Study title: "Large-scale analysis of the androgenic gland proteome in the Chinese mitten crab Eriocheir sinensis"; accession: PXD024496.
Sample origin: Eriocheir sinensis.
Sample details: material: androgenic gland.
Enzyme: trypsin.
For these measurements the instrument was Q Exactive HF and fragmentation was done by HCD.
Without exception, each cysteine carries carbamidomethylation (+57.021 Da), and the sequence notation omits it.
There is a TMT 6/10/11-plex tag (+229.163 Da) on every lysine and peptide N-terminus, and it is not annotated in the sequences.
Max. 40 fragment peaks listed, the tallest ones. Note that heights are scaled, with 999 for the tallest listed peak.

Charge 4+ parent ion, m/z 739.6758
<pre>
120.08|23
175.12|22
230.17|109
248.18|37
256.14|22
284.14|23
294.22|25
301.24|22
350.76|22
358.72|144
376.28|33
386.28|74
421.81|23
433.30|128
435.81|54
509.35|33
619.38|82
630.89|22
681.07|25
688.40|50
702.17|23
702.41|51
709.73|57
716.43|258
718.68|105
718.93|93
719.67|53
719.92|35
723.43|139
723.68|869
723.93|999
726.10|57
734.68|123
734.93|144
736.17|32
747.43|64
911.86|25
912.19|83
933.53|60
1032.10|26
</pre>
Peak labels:
376.28,y1
433.30,y2
619.38,y3
716.43,y4
358.72,y4²⁺
294.22,b1²⁺
350.76,b2²⁺
386.28,b3²⁺
435.81,b4²⁺
509.35,b5²⁺
630.89,b7²⁺
709.73,b12³⁺
747.43,b13³⁺
723.68,precursor-CH4SO⁴⁺
120.08,imm(F)
230.17,intact tag
723.93,precursor-CH4SO⁴⁺ 13C
Proposed sequence: KIAVFNEM(ox)KPENIPWGK with a sodium ion in place of a proton (+21.982 Da); the site is not settled 0.90
Protein match: Glyceraldehyde-3-phosphate dehydrogenase (D7RF64)
Residues: 70-86
Precursor neutral mass: 2954.674 Da